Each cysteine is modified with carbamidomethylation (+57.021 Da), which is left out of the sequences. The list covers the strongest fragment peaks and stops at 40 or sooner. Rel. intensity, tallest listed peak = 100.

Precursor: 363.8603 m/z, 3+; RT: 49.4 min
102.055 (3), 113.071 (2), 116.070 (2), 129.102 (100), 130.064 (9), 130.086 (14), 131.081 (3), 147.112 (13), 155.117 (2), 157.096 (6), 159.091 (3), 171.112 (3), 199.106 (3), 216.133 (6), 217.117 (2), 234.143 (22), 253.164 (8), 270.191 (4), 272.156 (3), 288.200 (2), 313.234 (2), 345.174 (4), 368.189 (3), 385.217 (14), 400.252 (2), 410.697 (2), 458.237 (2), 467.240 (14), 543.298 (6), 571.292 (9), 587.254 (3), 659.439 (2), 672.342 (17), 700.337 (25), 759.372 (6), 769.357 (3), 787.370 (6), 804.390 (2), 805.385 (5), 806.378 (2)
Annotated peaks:
147.112,y1 +K
234.143,y2 +S
410.697,y6^2
467.240,y7^2 +I
157.096,b2 +GV
130.086,y1-NH3
216.133,y2-H2O
217.117,y2-NH3
345.174,y3-H2O
458.237,y7-H2O^2
129.102,a2
270.191,internal-IR
385.217,internal-IRD
571.292,internal-IRDW
587.254,internal-RDWE
102.055,imm. E
159.091,imm. W
Putative IDs: {"GVIRDWESK": "firm"}
Modified residues: none; Formula: C48H76N14O15; Monoisotopic mass: 1088.5615 Da; Precursor mass error: -2.2 ppm; Explained intensity: 65%; Bond coverage: 4 of 8; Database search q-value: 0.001; Protein: Small ribosomal subunit protein uS3 (rpsC, P21465); Position in protein: 13-21; Protein's organism: Bacillus subtilis; Order taken from the database: G1-V2, R4-E7

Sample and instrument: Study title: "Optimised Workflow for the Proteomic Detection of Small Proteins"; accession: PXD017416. Species sampled: Bacillus subtilis subsp. subtilis str. 168. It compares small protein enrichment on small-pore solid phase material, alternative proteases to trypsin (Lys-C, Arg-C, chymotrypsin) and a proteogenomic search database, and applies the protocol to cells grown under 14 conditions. The sample: strain: 168 trp+; material: cells (intracellular proteins); extract: Lys-C digest; method: Q Exactive, HCD. Peptides were produced with trypsin as the protease. Fragmentation was done with HCD.